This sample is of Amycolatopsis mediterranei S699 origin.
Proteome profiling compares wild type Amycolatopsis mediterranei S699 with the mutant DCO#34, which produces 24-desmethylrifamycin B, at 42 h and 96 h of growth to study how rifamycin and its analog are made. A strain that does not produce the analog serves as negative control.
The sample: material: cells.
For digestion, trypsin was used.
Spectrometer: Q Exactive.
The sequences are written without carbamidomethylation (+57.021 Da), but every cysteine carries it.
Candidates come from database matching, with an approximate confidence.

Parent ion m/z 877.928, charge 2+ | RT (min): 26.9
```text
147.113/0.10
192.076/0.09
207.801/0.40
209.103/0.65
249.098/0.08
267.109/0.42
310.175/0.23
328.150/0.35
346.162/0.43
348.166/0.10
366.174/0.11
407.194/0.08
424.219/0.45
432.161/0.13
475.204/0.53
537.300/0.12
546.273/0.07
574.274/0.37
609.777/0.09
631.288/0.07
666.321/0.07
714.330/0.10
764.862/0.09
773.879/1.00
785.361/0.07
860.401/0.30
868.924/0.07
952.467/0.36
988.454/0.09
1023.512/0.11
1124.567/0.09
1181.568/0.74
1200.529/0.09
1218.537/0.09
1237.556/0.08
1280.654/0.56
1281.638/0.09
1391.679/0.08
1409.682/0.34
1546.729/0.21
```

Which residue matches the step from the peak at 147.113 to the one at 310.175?
For a gap of 163.062, the match is tyrosine (Y), with residue mass 163.063.

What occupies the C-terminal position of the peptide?
K, lysine.

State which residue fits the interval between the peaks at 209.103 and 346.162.
The gap comes to 137.059. The residue that fits is histidine (H), residue mass 137.059.

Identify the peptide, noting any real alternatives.
* AHHEVGTAGQTEINYK - 99%

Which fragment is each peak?
147.113,y1
209.103,b2
249.098,int HE-H2O
267.109,int HE
310.175,y2
328.150,b3-H2O
346.162,b3
348.166,int HEV-H2O
366.174,int HEV
407.194,y3-NH3
424.219,y3
475.204,b4
537.300,y4
574.274,b5
609.777,b12^2+
631.288,b6
666.321,b13^2+
714.330,b7-H2O
764.862,y14-H2O^2+
773.879,y14^2+
785.361,b8-H2O
860.401,b9
868.924,precursor-H2O^2+
952.467,y8
988.454,b10
1023.512,y9
1124.567,y10
1181.568,y11
1200.529,b12-H2O
1218.537,b12
1280.654,y12
1391.679,y13-H2O
1409.682,y13
1546.729,y14

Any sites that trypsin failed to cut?
Zero missed sites.

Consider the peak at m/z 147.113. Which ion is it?
Assignment for m/z 147.113: y1, i.e. the last residue (K), charge 1+.